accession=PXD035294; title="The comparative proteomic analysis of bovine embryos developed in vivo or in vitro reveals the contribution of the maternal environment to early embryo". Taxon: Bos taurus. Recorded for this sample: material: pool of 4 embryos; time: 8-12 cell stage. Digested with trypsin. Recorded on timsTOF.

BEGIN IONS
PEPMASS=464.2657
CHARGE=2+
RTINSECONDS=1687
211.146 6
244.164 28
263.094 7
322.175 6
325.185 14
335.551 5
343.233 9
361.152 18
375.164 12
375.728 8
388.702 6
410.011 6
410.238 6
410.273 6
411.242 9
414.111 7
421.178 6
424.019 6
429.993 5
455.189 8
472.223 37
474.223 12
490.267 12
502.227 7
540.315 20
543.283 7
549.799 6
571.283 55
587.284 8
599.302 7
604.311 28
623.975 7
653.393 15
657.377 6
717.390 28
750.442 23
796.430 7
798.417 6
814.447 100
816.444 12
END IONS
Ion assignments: y2 at 244.164; y3 at 343.233; y4 at 490.267; y5 at 604.311; y6 at 717.390; y7 at 814.447; b2 at 211.146; y5-CH4SO at 540.315; y5-NH3 at 587.284; y6-CH4SO at 653.393; internal-PLN at 325.185; internal-NM(+15.99)V at 361.152; internal-PLNM(+15.99) at 472.223
ID: IPLNM(+15.99)VPK [secure]
PTMs: oxidation on M5 | Molecular formula: C42H74N10O11S | Calculated monoisotopic mass: 926.5259 Da | Precursor mass error: -9.8 ppm | Intensity explained: 56% | Backbone bonds with an ion: 6 of 7 | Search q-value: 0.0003 | Protein match: Complement component 5 (C5, A0A0F6QMJ3) | Residues: 963-970 | Organism: Bos taurus | Precursor neutral mass: 926.517 Da